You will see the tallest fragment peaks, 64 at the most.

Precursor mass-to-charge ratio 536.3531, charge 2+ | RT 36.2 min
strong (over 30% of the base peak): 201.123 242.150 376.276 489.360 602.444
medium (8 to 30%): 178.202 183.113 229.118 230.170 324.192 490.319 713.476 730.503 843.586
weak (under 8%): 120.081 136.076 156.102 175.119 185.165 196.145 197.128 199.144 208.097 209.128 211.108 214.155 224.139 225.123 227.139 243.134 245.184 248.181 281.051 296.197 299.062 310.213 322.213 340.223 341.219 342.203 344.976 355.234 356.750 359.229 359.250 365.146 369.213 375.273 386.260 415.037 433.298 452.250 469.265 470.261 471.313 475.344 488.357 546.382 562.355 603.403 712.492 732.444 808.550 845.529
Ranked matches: {"EVLQILK[TMT6plex]": "90%"}
PTMs: a TMT 6/10/11-plex tag on K7
Formula: C47[13C]4H91N10[15N]O13
Error: +1.3 ppm
Explained intensity: 77%
Precursor neutral mass: 1070.692 Da
Annotation:
m/z 201.123: a2
m/z 211.108: b2-H2O
m/z 214.155: LQ-CO internal
m/z 229.118: b2
m/z 230.170: intact tag
m/z 242.150: LQ internal
m/z 324.192: b3-H2O
m/z 341.219: VLQ internal
m/z 342.203: b3
m/z 355.234: LQI internal
m/z 359.250: y1-NH3
m/z 376.276: y1
m/z 452.250: b4-H2O
m/z 470.261: b4
m/z 489.360: y2
m/z 602.444: y3
m/z 712.492: y4-H2O
m/z 713.476: y4-NH3
m/z 730.503: y4
m/z 843.586: y5

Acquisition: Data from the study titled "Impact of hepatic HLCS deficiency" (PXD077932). This one is from Mus musculus. The sample: run type: fraction series; material: liver; genotype: Hlcs floxed; time: 24 h fasted; tmt mix: eGFP-injected control and iCre-injected Hlcs liver knockout; fraction: 1. Proteolysis: trypsin. Measured on Orbitrap Fusion Lumos (HCD).